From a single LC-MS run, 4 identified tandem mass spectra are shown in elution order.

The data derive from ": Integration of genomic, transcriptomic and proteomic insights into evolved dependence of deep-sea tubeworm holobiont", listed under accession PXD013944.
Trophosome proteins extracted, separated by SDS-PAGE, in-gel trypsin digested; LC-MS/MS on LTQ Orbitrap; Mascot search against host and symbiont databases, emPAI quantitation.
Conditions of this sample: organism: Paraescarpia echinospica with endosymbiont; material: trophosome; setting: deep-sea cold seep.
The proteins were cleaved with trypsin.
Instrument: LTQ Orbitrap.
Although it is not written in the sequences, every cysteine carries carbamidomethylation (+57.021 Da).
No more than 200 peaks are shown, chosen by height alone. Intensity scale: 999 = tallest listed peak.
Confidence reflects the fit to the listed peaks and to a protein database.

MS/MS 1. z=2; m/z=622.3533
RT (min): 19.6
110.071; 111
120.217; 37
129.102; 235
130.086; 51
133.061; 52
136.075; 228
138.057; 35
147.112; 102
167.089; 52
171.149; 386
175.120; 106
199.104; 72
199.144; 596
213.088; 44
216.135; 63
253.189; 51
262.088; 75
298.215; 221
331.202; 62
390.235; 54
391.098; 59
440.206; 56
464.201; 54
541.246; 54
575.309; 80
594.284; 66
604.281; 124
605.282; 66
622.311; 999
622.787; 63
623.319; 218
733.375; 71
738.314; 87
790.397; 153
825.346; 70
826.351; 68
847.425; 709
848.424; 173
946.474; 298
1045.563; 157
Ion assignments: y1-H2O 129.102, y1-NH3 130.086, y1 147.112, a2 171.149, b2 199.144, b3 298.215, y4 390.235, y7 575.309, y9 733.375, y10 790.397, y11 847.425, y11 isotope 848.424, y12 946.474, y13 1045.563
What it could be:
  VVVVGGGTGGATAAK	very strong

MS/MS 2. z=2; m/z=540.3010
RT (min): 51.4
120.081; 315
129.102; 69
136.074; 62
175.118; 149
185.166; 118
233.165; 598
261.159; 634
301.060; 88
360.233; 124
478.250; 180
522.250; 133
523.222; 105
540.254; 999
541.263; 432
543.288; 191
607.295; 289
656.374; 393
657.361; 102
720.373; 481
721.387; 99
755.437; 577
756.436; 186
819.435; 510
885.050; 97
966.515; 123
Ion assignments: imm F 120.081, y1 175.118, a2 233.165, b2 261.159, b3 360.233, y4 478.250, y5-CH4SO 543.288, y5 607.295, y6-CH4SO 656.374, y6 720.373, y7 819.435, y8 966.515
What it could be:
  IFVIEVM[+15.9949]GR	very strong

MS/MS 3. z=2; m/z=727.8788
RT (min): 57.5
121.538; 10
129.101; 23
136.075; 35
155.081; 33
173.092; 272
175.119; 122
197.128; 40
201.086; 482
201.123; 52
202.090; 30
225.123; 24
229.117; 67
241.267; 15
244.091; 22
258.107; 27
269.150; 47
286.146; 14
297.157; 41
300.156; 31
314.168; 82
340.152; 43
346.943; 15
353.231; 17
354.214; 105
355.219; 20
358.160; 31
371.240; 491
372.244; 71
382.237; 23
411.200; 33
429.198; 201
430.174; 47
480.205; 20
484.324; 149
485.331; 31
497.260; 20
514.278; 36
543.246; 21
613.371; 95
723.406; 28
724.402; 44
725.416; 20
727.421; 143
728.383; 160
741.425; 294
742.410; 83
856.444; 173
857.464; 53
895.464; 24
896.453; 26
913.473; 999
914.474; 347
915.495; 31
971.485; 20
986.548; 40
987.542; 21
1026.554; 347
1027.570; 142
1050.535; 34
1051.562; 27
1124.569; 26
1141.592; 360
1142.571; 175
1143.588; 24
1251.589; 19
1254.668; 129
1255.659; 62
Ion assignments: a2 173.092, y1 175.119, internal PV 197.128, b2 201.086, internal LD-CO 201.123, b2 isotope 202.090, internal LD 229.117, internal DQ 244.091, internal QE 258.107, b3 314.168, internal ELD-H2O 340.152, y3-H2O 353.231, y3-NH3 354.214, y3-NH3 isotope 355.219, internal ELD 358.160, y3 371.240, y3 isotope 372.244, b4 429.198, y4 484.324, y4 isotope 485.331, y5 613.371, y6-H2O 723.406, y6-NH3 724.402, y6 741.425, y7 856.444, y8-H2O 895.464, y8-NH3 896.453, y8 913.473, y8 isotope 914.474, y9 1026.554, y10-NH3 1124.569, y10 1141.592, y11 1254.668
What it could be:
  AELDIGDQEIPVR	very strong

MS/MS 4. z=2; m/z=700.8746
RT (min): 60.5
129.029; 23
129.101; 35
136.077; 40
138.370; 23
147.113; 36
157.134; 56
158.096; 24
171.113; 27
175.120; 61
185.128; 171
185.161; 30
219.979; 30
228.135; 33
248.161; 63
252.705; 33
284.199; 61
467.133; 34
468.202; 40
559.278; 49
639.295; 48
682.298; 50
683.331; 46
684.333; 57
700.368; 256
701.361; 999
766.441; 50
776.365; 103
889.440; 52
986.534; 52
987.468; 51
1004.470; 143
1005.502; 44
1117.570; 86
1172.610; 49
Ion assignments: y1-H2O 129.101, y1 147.113, a2 157.134, internal AV 171.113, b2 185.128, y2 248.161, b3 284.199, y9++ 559.278, y5 639.295, y6 776.365, y7 889.440, y8 1004.470, y9 1117.570
What it could be:
  IAVIDLHDFETK	very strong